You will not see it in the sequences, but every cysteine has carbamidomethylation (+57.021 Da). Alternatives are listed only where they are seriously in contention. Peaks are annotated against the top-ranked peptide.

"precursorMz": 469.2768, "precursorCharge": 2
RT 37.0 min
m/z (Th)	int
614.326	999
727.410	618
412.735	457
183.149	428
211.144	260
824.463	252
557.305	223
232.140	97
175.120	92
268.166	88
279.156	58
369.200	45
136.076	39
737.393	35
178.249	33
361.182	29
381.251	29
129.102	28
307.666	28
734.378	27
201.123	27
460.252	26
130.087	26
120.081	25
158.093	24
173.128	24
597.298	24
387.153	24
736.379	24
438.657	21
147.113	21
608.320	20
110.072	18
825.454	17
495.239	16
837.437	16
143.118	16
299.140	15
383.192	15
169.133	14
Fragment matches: y1 +R (175.120) | y2 +G (232.140) | y3 +E (361.182) | y4 +V (460.252) | y5 +P (557.305) | y5^2 (279.156) | y6 +G (614.326) | y6^2 (307.666) | y7 +L (727.410) | y8 +P (824.463) | y8^2 (412.735) | b2 +IP (211.144) | b4 +LG (381.251) | y1-NH3 (158.093) | y6-NH3 (597.298) | a2 (183.149) | internal PLG (268.166) | internal GPVE (383.192)
ID: IPLGPVEGR - 99%
Chemical formula: C42H72N12O12
Residues whose order the peaks leave open: none

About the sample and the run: The sample under study is from Moorella thermoacetica ATCC 39073. Sample details: strain: ATCC 39073. The protein sample was treated with trypsin for digestion. Mass spectrometer Orbitrap Fusion Lumos, fragmentation HCD.